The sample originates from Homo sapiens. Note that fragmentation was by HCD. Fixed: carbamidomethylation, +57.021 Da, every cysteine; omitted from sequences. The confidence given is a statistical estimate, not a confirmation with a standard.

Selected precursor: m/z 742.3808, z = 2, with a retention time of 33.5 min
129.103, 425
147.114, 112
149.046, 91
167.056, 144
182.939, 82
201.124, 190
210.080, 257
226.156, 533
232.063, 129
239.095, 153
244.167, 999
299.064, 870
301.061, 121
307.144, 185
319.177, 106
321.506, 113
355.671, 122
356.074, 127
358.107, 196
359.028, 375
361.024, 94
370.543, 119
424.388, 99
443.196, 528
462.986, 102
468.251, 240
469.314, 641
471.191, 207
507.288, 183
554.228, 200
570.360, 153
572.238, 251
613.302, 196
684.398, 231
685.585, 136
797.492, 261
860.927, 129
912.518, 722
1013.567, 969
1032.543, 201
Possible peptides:
* [Gln->pyro-Glu]-QMDITDINTPKPK, 0.99
Modified residues: cyclisation to pyroglutamate on the N-terminus
Chemical formula: C64H106N16O22S
Precursor error: +5.5 ppm
Intensity explained: 60%
Bond coverage: 9 of 12
Protein match: Neprilysin (MME, P08473)
Identified fragments:
y1+	147.114
y2+	244.167
y4+	469.314
y5+	570.360
y6+	684.398
y7+	797.492
y8+	912.518
y9+	1013.567
y9++	507.288
b3+	358.107
b4+	471.191
b5+	572.238
y1-H2O+	129.103
y2-H2O+	226.156
b5-H2O+	554.228
a4+	443.196